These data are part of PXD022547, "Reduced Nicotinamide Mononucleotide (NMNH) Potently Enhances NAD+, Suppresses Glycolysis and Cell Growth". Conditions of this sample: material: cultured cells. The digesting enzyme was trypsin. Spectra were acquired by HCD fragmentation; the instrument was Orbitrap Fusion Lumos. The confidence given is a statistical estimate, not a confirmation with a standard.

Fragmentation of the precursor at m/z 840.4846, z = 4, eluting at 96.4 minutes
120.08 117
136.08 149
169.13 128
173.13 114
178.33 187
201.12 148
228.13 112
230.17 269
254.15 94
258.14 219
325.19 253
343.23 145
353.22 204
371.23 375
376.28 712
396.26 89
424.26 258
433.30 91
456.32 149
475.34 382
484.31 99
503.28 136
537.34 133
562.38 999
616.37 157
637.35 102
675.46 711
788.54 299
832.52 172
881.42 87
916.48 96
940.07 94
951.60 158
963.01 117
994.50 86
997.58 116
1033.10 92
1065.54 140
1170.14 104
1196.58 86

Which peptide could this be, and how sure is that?
ISLGLPVGAVINC[Carbamidomethyl]ADNTGAK[TMT6plex]NLYIISVK[TMT6plex]
Reliability: near certain
Not ruled out: none found

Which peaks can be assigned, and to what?
y3 at 562.38, y1 at 376.28, y4 at 675.46, y2 at 475.34, b4 at 371.23, y5 at 788.54, whole tag at 230.17, int(PVGAV) at 424.26, int(PVGA) at 325.19, int(SLG) at 258.14, b4-H2O at 353.22, y11++ at 832.52, y6 at 951.60, imm(Y) at 136.08, a5 at 456.32, b2 at 201.12, a4 at 343.23, int(PVGAVI) at 537.34, y14++ at 997.58, a2 at 173.13, int(IN) at 228.13, y17++ at 1170.14, b5 at 484.31, y13++ at 940.07, int(PVG) at 254.15, y15++ at 1033.10

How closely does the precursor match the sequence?
theoretical_mz=840.4848; error=-0.2 ppm.

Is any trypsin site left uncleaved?
Cleavage did not occur after K20; the total is 1.